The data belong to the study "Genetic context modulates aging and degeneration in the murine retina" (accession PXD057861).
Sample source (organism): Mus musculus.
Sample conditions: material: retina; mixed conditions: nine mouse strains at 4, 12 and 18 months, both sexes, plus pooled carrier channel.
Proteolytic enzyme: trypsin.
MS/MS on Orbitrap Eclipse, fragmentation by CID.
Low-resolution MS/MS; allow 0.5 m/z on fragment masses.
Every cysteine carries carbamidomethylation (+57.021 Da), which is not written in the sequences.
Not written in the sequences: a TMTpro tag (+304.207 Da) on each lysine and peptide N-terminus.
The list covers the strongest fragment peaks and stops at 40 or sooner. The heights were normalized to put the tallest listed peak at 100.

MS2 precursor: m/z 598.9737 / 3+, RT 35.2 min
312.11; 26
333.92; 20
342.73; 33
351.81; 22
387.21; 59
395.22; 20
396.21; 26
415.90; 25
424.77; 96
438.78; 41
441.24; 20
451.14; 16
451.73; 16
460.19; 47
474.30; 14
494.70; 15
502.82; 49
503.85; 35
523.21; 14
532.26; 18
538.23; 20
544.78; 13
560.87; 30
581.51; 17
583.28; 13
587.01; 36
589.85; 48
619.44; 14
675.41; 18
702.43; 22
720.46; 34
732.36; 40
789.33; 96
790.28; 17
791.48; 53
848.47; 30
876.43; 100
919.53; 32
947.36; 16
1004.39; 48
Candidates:
- LNSTAGASGGAYEHR (confidence 99%)
Calculated monoisotopic mass: 1793.8981 Da | Matched intensity: 64% | Bonds covered: 10 of 14 | Observed mass: 1793.899 Da
Annotated peaks: 312.11 is y2; 395.22 is y7++; 396.21 is b5++; 438.78 is y8++; 441.24 is y3; 460.19 is b7++ or y14+++; 474.30 is y9++; 502.82 is y10++; 532.26 is b2 or b9++; 538.23 is y11++; 560.87 is b10++; 619.44 is b3; 675.41 is y5; 702.43 is b4-H2O; 720.46 is b4; 732.36 is y6; 789.33 is y7; 790.28 is y7 13C; 791.48 is b5; 848.47 is b6; 876.43 is y8; 919.53 is b7; 947.36 is y9; 1004.39 is y10